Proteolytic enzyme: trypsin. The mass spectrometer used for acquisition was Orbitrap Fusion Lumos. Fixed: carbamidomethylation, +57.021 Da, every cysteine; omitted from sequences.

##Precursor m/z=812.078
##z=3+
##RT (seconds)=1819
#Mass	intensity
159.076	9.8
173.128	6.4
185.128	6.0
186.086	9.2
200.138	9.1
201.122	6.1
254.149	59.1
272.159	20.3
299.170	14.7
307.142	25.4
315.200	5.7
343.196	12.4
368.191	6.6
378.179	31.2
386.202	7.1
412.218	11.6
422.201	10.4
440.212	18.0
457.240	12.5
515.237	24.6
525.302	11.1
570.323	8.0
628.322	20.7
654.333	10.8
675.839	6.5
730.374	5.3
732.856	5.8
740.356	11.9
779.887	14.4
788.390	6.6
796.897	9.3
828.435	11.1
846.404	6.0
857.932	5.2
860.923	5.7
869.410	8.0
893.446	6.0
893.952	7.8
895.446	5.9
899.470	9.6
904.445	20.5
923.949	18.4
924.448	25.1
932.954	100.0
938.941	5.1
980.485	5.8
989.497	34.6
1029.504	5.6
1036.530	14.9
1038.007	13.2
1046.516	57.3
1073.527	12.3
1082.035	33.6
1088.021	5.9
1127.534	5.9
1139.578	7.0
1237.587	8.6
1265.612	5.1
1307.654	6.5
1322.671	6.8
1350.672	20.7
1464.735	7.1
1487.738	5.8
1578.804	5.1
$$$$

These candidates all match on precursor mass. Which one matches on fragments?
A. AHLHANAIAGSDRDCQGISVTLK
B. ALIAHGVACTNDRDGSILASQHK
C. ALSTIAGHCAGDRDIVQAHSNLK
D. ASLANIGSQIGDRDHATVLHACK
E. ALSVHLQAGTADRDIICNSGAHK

Result: D, ASLANIGSQIGDRDHATVLHACK.

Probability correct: 99%
Matched peaks:
| m/z | ion |
|---|---|
| 932.95 | y17++ |
| 254.15 | b3-H2O+ |
| 1046.52 | y19++ |
| 989.50 | y18++ |
| 1082.04 | y20++ |
| 378.18 | y3+ |
| 307.14 | y2+ |
| 924.45 | y17-NH3++ |
| 515.24 | y4+ |
| 628.32 | y5+ |
| 904.45 | y16++ |
| 272.16 | b3+ |
| 923.95 | y17-H2O++ |
| 440.21 | b5-NH3+ |
| 1036.53 | y9+ |
| 299.17 | int. LAN |
| 1038.01 | y19-NH3++ |
| 457.24 | b5+ |
| 343.20 | b4+ |
| 1073.53 | y20-NH3++ |
| 740.36 | y13++ |
| 828.44 | y7+ |
| 654.33 | y11++ |
| 159.08 | b2+ |
| 899.47 | y8+ |
| 796.90 | y14++ |
| 186.09 | int. AN |
| 570.32 | b6+ |
| 386.20 | int. SLAN |
| 788.39 | y14-NH3++ |
| 1307.65 | y11+ |
| 173.13 | int. SL-CO |
| 201.12 | int. SL |
| 185.13 | int. LA |
| 895.45 | b18-NH3++ |
| 980.49 | y18-H2O++ |
| 315.20 | a4+ |
| 860.92 | y15++ |